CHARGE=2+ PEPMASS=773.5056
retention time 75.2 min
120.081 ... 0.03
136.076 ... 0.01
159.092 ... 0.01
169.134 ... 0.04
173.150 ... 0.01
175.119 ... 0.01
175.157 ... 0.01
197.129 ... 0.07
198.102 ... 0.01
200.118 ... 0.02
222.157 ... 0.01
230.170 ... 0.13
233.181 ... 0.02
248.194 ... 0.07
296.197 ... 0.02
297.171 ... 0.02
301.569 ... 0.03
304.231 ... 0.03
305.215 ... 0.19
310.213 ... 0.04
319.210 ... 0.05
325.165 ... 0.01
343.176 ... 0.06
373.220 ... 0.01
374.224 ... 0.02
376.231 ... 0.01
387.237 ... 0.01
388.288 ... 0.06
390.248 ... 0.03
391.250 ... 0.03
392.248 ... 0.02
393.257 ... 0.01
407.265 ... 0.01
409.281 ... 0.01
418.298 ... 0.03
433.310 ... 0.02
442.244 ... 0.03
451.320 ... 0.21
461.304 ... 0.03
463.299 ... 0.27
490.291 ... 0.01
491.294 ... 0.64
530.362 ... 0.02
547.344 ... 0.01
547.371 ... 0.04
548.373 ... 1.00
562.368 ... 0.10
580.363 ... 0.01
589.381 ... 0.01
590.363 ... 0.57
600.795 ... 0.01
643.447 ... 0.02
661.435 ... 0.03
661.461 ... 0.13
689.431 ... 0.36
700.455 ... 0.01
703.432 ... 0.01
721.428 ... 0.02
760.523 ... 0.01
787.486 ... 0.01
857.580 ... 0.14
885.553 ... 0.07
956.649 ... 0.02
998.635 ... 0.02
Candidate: [+304.2071]-WVVPVLPK[+304.2071]
Certainty: 0.99
Runners-up: none in contention
PTMs: a TMTpro tag on the N-terminus and a TMTpro tag on K8
Chemical formula: C64[13C]14H126N12[15N]4O15
Theoretical neutral mass: 1544.9940 Da
Mass error: +1.7 ppm
Intensity explained: 80%
Measured neutral mass: 1544.997 Da
Peak annotations: immonium W 159.092; internal-VP-CO 169.134; internal-VP 197.129; internal-VVP 296.197; whole tag 305.215; internal-PVL 310.213; internal-PVLP 407.265; internal-VPVL 409.281; y1-H2O 433.310; y1 451.320; a1 463.299; b1 491.294; y2-H2O 530.362; y2 548.373; a2 562.368; b2 590.363; y3-H2O 643.447; a3 661.435; y3 661.461; b3 689.431; y4 760.523; y5 857.580; b5 885.553; y6 956.649; b6 998.635

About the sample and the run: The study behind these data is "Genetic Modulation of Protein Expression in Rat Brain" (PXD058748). The biological source of the sample is Rattus norvegicus. For digestion, trypsin was used. Instrument used: Orbitrap Fusion. Fragmentation used: HCD.